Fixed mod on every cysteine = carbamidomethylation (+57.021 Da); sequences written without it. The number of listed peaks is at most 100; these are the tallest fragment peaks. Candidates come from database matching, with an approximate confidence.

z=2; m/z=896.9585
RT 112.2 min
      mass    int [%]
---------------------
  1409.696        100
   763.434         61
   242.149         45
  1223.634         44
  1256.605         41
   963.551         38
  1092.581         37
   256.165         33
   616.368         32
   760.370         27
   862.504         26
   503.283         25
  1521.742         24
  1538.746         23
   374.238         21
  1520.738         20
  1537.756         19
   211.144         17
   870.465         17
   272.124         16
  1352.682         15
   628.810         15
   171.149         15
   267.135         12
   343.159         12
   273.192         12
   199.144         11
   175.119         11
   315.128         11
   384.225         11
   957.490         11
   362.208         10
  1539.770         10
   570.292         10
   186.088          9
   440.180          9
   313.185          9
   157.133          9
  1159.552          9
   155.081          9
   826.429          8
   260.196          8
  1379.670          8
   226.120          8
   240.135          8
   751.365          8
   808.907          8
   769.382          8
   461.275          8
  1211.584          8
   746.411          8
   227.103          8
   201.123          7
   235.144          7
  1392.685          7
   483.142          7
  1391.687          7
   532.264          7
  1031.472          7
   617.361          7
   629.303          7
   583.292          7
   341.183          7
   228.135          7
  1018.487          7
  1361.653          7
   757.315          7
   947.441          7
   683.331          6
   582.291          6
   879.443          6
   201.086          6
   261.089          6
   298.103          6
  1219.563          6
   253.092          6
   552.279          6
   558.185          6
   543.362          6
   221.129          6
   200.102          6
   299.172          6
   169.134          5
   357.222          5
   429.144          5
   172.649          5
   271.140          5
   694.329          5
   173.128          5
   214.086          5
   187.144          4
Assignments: 260.196 (y2); 374.238 (y3); 503.283 (y4); 616.368 (y5); 763.434 (y6); 862.504 (y7); 963.551 (y8); 1092.581 (y9); 1223.634 (y10); 1352.682 (y11); 1409.696 (y12); 1537.756 (y13); 769.382 (y13++); 256.165 (b3); 384.225 (b4); 570.292 (b6); 746.411 (y6-NH3); 1391.687 (y12-H2O); 1392.685 (y12-NH3); 1520.738 (y13-NH3); 760.370 (y13-H2O++); 552.279 (b6-H2O); 1159.552 (b11-H2O); 173.128 (int TV-CO); 186.088 (int QG); 201.123 (int TV); 228.135 (int NL); 242.149 (int IQ); 261.089 (int EM); 299.172 (int IQG); 313.185 (int AIQ); 315.128 (int QGE); 461.275 (int TVFL); 1521.742 (y13-NH3 isotope)
Likeliest peptide: AAIQGEMETVFLENLK (confidence 99%)
Modified residues: none
Elemental formula: C79H129N19O26S
Explained intensity: 58%
Cleavages seen: 12 of 15
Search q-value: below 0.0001
Order not shown by the fragments: A1-I3, L15-K16

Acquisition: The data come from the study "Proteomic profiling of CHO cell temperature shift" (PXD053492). Material from Cricetulus griseus was analysed. The sample: strain: CHO-K1 (monoclonal antibody producing); material: cells; medium: SFM-II; treatment: 37 °C (no shift). Enzyme: trypsin. Mass spectrometer: Orbitrap Eclipse. Fragmentation method: HCD.